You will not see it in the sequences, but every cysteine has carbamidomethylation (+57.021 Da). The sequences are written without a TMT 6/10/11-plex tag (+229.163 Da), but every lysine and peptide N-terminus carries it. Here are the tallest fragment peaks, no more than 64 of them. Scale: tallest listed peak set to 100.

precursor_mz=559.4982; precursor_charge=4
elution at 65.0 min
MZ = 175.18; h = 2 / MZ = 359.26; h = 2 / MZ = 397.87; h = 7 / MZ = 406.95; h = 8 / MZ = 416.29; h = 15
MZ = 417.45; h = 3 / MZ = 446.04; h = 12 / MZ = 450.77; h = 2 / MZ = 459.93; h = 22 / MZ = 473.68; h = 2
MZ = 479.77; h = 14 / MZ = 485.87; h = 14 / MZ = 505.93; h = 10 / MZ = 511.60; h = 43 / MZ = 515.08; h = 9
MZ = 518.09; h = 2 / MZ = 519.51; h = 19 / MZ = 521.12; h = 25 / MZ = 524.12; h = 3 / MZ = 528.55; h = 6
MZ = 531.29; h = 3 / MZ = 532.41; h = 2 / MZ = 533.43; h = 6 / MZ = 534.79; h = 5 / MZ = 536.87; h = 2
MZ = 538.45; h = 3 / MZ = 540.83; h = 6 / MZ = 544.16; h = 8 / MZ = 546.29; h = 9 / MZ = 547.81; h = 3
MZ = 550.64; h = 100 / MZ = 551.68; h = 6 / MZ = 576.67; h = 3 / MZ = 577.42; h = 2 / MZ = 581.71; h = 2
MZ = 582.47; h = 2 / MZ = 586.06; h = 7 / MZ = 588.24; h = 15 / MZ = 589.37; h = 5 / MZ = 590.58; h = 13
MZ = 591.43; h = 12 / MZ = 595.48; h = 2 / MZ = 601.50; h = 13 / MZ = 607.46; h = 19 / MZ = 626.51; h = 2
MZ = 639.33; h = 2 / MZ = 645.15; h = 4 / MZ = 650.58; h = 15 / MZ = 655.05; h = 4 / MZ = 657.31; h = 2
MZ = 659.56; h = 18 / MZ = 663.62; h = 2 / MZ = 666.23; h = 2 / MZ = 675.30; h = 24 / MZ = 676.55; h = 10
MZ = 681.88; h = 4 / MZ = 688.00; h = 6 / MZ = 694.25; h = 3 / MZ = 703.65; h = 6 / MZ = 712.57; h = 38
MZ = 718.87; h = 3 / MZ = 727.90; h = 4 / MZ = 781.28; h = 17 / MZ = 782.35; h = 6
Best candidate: ECFDHFDQDHSGDLQR
Conf.: firm
Modified residues: only the fixed ones
Theoretical neutral mass: 2233.9650 Da
Precursor mass error: -0.6 ppm
Matched intensity: 36%
Backbone bonds with an ion: 9 of 15
Precursor neutral mass: 2233.964 Da
Annotation:
b(1)	359.26
y(3)	416.29
y(3) isotope	417.45
b(5)^2+	459.93
y(12)^3+	485.87
b(10)^3+	521.12
y(4)	531.29
y(5)	588.24
y(5) isotope	589.37
b(13)^3+	607.46
y(11)^2+	659.56
b(3)	666.23
y(6)	675.30
b(9)^2+	712.57
y(12)^2+	727.90
b(4)	781.28
b(4) isotope	782.35

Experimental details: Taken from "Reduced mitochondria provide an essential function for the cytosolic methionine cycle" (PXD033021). Sample origin: Paratrimastix pyriformis. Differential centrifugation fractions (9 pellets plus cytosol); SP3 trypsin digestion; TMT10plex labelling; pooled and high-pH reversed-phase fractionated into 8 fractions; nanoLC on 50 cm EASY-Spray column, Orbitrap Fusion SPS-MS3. Sample details: material: cells; tmt channels: differential centrifugation subcellular fractions (LOPIT). The proteins had been digested by trypsin. Fragment spectra were generated by CID and measured on Orbitrap Fusion. The fragment scans are low resolution (about ±0.5 m/z).